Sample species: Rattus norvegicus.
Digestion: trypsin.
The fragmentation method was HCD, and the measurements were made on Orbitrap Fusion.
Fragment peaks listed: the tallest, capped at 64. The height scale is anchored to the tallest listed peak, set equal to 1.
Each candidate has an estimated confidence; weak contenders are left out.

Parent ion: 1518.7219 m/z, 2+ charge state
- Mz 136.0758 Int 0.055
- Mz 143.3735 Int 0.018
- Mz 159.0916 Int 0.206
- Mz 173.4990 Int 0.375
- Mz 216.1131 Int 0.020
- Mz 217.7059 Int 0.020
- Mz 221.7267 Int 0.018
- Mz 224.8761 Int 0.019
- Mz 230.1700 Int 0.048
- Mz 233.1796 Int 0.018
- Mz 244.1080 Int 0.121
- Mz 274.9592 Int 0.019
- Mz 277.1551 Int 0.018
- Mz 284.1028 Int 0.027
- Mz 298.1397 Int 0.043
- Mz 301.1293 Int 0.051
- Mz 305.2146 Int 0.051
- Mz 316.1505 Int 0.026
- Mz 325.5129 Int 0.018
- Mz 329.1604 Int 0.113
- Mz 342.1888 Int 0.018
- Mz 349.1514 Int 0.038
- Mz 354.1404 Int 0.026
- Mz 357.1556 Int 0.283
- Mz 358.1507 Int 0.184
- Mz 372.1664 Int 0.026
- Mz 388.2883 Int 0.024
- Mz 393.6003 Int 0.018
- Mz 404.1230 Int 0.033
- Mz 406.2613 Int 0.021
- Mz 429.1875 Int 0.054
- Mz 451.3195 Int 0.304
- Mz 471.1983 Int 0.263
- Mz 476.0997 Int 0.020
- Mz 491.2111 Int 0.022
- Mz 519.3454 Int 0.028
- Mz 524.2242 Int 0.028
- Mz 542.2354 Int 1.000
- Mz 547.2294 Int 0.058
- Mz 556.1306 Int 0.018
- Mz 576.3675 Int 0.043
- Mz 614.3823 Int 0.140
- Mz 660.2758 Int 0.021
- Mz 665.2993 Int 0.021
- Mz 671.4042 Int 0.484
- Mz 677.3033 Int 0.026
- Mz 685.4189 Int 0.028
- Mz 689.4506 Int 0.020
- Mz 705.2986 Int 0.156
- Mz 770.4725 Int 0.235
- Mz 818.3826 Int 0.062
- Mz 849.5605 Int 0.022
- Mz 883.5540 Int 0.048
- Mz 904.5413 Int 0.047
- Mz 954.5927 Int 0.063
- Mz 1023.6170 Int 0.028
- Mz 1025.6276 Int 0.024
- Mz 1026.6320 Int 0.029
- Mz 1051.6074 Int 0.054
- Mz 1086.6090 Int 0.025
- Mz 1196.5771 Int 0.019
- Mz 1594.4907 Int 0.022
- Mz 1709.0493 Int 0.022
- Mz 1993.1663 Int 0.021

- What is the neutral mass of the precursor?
  It is 3035.429 Da, since (m/z − 1.00728) × 2 gives that value.

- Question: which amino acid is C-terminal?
  K, that is, lysine.

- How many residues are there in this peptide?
  A total of 25 residues.

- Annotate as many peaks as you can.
  136.0758 = imm(Y) | 159.0916 = imm(W) | 216.1131 = internal GW-CO | 244.1080 = internal GW | 277.1551 = internal YI | 298.1397 = internal IDS-H2O | 301.1293 = internal WN | 305.2146 = tag ion | 316.1505 = internal IDS | 329.1604 = a3 | 349.1514 = internal NAY | 357.1556 = b3 | 358.1507 = internal GWN | 372.1664 = internal WNA | 404.1230 = internal C[Carbamidomethyl]QD | 429.1875 = internal GWNA | 451.3195 = y1 | 471.1983 = b4 | 524.2242 = b5-H2O | 542.2354 = b5 | 614.3823 = y2 | 671.4042 = y3 | 677.3033 = a6 | 705.2986 = b6 | 770.4725 = y4 | 818.3826 = b7 | 883.5540 = y5 | 954.5927 = y6 | 1025.6276 = y7 | 1026.6320 = y7 13C

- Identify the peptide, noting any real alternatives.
  - [Acetyl]-AGWNAYIDSLMADGTC[Carbamidomethyl]QDAAIVGYK[TMTpro] [0.99]

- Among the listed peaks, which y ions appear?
  y1, y2, y3, y4, y5, y6 and y7.

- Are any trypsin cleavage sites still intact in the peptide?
  No site was missed.